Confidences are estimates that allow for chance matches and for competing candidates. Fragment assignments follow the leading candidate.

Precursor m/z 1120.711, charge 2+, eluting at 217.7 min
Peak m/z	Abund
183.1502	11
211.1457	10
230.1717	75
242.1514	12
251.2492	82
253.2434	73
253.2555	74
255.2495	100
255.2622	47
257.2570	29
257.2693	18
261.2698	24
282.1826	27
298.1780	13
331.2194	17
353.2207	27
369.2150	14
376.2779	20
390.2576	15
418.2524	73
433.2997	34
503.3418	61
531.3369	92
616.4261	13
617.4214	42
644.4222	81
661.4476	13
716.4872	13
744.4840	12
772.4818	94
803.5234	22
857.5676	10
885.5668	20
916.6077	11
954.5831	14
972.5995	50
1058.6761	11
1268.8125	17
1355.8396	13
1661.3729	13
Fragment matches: y1+ (376.2779) | y2+ (433.2997) | y4+ (617.4214) | y5+ (716.4872) | y6+ (803.5234) | y7+ (916.6077) | y9+ (1058.6761) | y11+ (1268.8125) | b1+ (331.2194) | b2+ (418.2524) | b3+ (531.3369) | b4+ (644.4222) | b5+ (772.4818) | b6+ (885.5668) | b7+ (972.5995) | b7-H2O+ (954.5831) | a2+ (390.2576) | a3+ (503.3418) | a4+ (616.4261) | a5+ (744.4840) | a6+ (857.5676) | internal-PL-CO (183.1502) | internal-PL (211.1457) | internal-IQ (242.1514) | internal-PLA (282.1826) | internal-LSP (298.1780) | internal-PLAA (353.2207) | internal-SPLA (369.2150) | whole tag (230.1717)
Proposed sequence: [TMT6plex]-TSIIQLSPLAALSVLAGK[TMT6plex]
Probability correct: 99%
Formula: C97[13C]8H184N22[15N]2O28; Bond coverage: 14 of 17; Taxon: Mytilus galloprovincialis; Neutral mass: 2239.407 Da; Stretches of unproven order: P8-L9, L15-A16

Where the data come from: The sample comes from Mytilus galloprovincialis. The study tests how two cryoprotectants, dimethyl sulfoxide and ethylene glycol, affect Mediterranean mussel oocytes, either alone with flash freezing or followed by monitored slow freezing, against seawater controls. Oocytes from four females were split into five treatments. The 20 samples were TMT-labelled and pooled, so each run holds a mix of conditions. Sample conditions: material: oocytes; multiplexed conditions: seawater control, DMSO 1.5 M, ethylene glycol 1.5 M, each cryoprotectant with flash freezing or monitored slow freezing; fraction: 8. The digestion used trypsin. Source instrument: LTQ Orbitrap Elite.